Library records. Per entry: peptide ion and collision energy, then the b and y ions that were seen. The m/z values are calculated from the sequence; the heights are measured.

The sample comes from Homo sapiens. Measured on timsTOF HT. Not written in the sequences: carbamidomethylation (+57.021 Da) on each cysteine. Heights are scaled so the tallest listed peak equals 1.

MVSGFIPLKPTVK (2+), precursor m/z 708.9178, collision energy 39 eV
mz[231.116]=0.06 <b2>
mz[246.181]=0.07 <y2>
mz[318.148]=0.09 <b3>
mz[347.229]=0.07 <y3>
mz[375.170]=0.05 <b4>
mz[444.282]=0.58 <y4>
mz[522.238]=0.19 <b5>
mz[572.377]=0.37 <y5>
mz[635.322]=0.17 <b6>
mz[685.461]=0.05 <y6>
mz[732.375]=0.05 <b7>
mz[782.513]=1.00 <y7>
mz[845.459]=0.03 <b8>
mz[895.598]=0.23 <y8>
mz[973.554]=0.04 <b9>
mz[1042.666]=0.03 <y9>
mz[1099.687]=0.14 <y10>
mz[1171.654]=0.03 <b11>
mz[1186.719]=0.23 <y11>
mz[1270.723]=0.03 <b12>
mz[1285.788]=0.02 <y12>

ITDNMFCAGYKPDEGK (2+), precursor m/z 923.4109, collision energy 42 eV
mz[333.177]=1.00 <y3>
mz[444.209]=0.96 <b4>
mz[448.204]=0.71 <y4>
mz[545.257]=0.96 <y5>
mz[575.249]=0.65 <b5>
mz[673.352]=0.50 <y6>
mz[722.318]=0.54 <b6>
mz[882.348]=0.82 <b7>
mz[893.436]=0.59 <y8>
mz[953.386]=0.53 <b8>
mz[964.473]=0.95 <y9>
mz[1124.504]=0.73 <y10>
mz[1271.573]=0.51 <y11>

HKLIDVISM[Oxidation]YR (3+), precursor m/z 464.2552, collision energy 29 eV
mz[338.182]=0.25 <y2>
mz[379.245]=0.23 <b3>
mz[485.218]=0.38 <y3>
mz[492.329]=0.30 <b4>
mz[572.250]=1.00 <y4>
mz[607.356]=0.14 <b5>
mz[685.334]=0.19 <y5>
mz[706.425]=0.20 <b6>

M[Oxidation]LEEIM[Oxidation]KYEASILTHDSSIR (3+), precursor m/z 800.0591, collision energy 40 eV
mz[261.127]=0.50 <b2>
mz[390.169]=1.00 <b3>
mz[521.288]=0.50 <y9 2+>
mz[577.294]=0.49 <y5>
mz[635.788]=0.49 <b10 2+>
mz[714.353]=0.33 <y6>
mz[746.376]=0.18 <y13 2+>
mz[815.401]=0.24 <y7>
mz[907.426]=0.37 <b7>
mz[928.485]=0.17 <y8>
mz[940.483]=0.23 <y16 2+>
mz[968.955]=0.46 <b16 2+>
mz[1069.525]=0.26 <y18 2+>

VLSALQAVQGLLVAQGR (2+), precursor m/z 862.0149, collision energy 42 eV
mz[213.160]=0.10 <b2>
mz[232.140]=0.34 <y2>
mz[300.192]=0.38 <b3>
mz[360.199]=0.33 <y3>
mz[371.229]=0.42 <b4>
mz[431.236]=0.95 <y4>
mz[484.313]=0.84 <b5>
mz[530.305]=0.73 <y5>
mz[612.372]=0.46 <b6>
mz[643.389]=0.47 <y6>
mz[683.409]=0.92 <b7>
mz[756.473]=0.23 <y7>
mz[782.477]=0.43 <b8>
mz[813.494]=0.95 <y8>
mz[910.536]=0.37 <b9>
mz[941.553]=1.00 <y9>
mz[967.557]=0.27 <b10>
mz[1040.621]=0.83 <y10>
mz[1080.641]=0.19 <b11>
mz[1111.658]=0.60 <y11>
mz[1193.725]=0.18 <b12>
mz[1239.717]=0.38 <y12>
mz[1292.794]=0.08 <b13>
mz[1352.801]=0.12 <y13>
mz[1363.831]=0.13 <b14>
mz[1423.838]=0.06 <y14>
mz[1510.870]=0.15 <y15>

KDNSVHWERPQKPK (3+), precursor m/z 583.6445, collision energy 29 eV
mz[244.166]=1.00 <y2>
mz[341.169]=0.57 <b6 2+>
mz[372.261]=0.27 <y3>
mz[534.801]=0.18 <y8 2+>
mz[576.781]=0.56 <b9 2+>
mz[597.372]=0.30 <y5>
mz[603.331]=0.46 <y9 2+>
mz[652.865]=0.42 <y10 2+>
mz[689.337]=0.52 <b11 2+>
mz[753.384]=0.36 <b12 2+>
mz[753.402]=0.45 <y12 2+>
mz[810.916]=0.25 <y13 2+>

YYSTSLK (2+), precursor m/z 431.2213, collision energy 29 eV
mz[260.197]=0.27 <y2>
mz[327.134]=0.56 <b2>
mz[347.229]=0.45 <y3>
mz[448.277]=0.56 <y4>
mz[535.309]=1.00 <y5>
mz[698.372]=0.62 <y6>

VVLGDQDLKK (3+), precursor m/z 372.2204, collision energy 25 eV
mz[275.208]=0.93 <y2>
mz[312.228]=0.61 <b3>
mz[373.706]=1.00 <y6 2+>
mz[388.292]=0.45 <y3>
mz[402.217]=0.68 <y7 2+>
mz[458.759]=0.85 <y8 2+>
mz[503.319]=0.68 <y4>
mz[631.377]=0.60 <y5>
mz[746.404]=0.51 <y6>
mz[803.426]=0.91 <y7>
mz[916.510]=0.32 <y8>

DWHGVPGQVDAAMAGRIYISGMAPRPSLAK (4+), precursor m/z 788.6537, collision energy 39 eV
mz[302.114]=0.42 <b2>
mz[384.740]=0.84 <y7 2+>
mz[418.266]=0.50 <y4>
mz[420.259]=1.00 <y8 2+>
mz[439.172]=0.64 <b3>
mz[439.201]=0.67 <b8 2+>
mz[496.194]=0.72 <b4>
mz[514.289]=0.60 <y10 2+>
mz[546.249]=0.51 <b10 2+>
mz[595.262]=0.97 <b5>
mz[671.420]=0.28 <y6>
mz[749.337]=0.46 <b7>
mz[768.473]=0.32 <y7>
mz[858.983]=0.49 <y16 2+>
mz[877.395]=0.71 <b8>
mz[960.021]=0.70 <y18 2+>
mz[962.960]=0.53 <b18 2+>
mz[970.550]=0.40 <y9>
mz[995.540]=0.37 <y19 2+>
mz[1031.058]=0.69 <y20 2+>
mz[1088.572]=0.49 <y21 2+>
mz[1091.490]=0.40 <b10>
mz[1138.106]=0.60 <y22 2+>
mz[1202.135]=0.38 <y23 2+>
mz[1230.646]=0.73 <y24 2+>
mz[1279.172]=0.51 <y25 2+>

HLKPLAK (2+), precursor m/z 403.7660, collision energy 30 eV
mz[218.150]=0.45 <y2>
mz[251.150]=0.52 <b2>
mz[331.234]=0.43 <y3>
mz[379.245]=0.31 <b3>
mz[428.287]=1.00 <y4>
mz[476.298]=0.33 <b4>
mz[556.382]=0.33 <y5>
mz[589.382]=0.34 <b5>
mz[660.419]=0.32 <b6>
mz[669.466]=0.41 <y6>

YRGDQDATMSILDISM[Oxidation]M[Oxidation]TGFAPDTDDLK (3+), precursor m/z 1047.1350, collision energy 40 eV
mz[402.193]=0.71 <y7 2+>
mz[490.251]=0.53 <y4>
mz[590.280]=0.54 <y11 2+>
mz[663.798]=0.90 <y12 2+>
mz[676.319]=0.42 <b12 2+>
mz[706.325]=0.62 <y6>
mz[733.833]=0.90 <b13 2+>
mz[735.306]=0.53 <b6>
mz[737.315]=0.92 <y13 2+>
mz[780.831]=0.44 <y14 2+>
mz[790.375]=0.86 <b14 2+>
mz[803.378]=0.45 <y7>
mz[806.343]=0.56 <b7>
mz[837.373]=0.70 <y15 2+>
mz[874.415]=1.00 <y8>
mz[980.926]=0.28 <b17 2+>
mz[1021.484]=0.40 <y9>
mz[1031.450]=0.37 <b18 2+>
mz[1059.961]=0.66 <b19 2+>
mz[1078.505]=0.63 <y10>
mz[1125.463]=0.42 <b10>
mz[1133.495]=0.74 <b20 2+>
mz[1169.013]=0.76 <b21 2+>
mz[1179.553]=0.52 <y11>
mz[1238.547]=0.31 <b11>
mz[1275.053]=0.35 <b23 2+>
mz[1466.658]=0.33 <b13>
mz[1560.656]=0.52 <y14>
mz[1673.740]=0.40 <y15>

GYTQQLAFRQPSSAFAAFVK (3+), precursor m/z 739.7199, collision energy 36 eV
mz[450.198]=0.79 <b4>
mz[535.324]=0.83 <y5>
mz[654.857]=0.39 <y12 2+>
mz[682.392]=0.28 <y6>
mz[728.391]=1.00 <y13 2+>
mz[753.429]=0.52 <y7>
mz[820.451]=0.44 <y15 2+>
mz[884.481]=0.33 <y16 2+>
mz[948.510]=0.61 <y17 2+>
mz[999.034]=0.34 <y18 2+>
mz[1024.546]=0.74 <y10>
mz[1193.606]=0.36 <b10>